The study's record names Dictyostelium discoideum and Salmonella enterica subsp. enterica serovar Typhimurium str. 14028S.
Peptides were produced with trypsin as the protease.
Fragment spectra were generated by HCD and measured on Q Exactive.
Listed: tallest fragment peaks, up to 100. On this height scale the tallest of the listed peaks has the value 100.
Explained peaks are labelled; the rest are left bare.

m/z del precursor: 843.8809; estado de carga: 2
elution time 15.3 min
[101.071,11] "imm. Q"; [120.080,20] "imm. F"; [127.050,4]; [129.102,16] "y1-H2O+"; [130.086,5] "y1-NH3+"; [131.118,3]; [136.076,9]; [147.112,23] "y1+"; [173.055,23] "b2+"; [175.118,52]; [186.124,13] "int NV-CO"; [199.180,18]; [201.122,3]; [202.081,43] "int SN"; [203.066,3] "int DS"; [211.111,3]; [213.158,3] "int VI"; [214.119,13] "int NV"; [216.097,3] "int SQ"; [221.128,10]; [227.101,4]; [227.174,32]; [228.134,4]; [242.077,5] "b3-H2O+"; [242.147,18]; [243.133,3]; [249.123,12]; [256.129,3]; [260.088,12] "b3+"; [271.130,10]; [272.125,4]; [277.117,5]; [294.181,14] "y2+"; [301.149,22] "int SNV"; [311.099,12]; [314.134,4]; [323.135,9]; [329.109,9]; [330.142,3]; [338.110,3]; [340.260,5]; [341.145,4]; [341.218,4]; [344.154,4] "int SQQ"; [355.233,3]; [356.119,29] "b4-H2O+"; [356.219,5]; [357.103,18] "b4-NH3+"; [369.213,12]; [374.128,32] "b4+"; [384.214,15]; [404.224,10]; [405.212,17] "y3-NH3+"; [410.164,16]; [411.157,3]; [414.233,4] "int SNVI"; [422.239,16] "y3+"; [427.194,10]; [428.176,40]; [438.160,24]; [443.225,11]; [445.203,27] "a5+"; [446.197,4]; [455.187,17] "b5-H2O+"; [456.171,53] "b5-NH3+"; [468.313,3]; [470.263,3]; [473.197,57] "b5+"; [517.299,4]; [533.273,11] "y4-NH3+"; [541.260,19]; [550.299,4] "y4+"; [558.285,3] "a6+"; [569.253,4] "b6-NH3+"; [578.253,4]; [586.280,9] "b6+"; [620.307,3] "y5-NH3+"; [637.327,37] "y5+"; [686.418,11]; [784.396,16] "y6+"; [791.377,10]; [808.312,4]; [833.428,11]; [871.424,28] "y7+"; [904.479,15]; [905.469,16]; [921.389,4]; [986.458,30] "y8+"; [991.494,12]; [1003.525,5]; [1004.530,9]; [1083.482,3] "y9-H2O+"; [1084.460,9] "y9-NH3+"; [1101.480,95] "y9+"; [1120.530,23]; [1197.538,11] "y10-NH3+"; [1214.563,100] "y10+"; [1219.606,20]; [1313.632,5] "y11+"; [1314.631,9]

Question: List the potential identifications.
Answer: GDSNVIDDSFSQQFK
Match probability: 0.99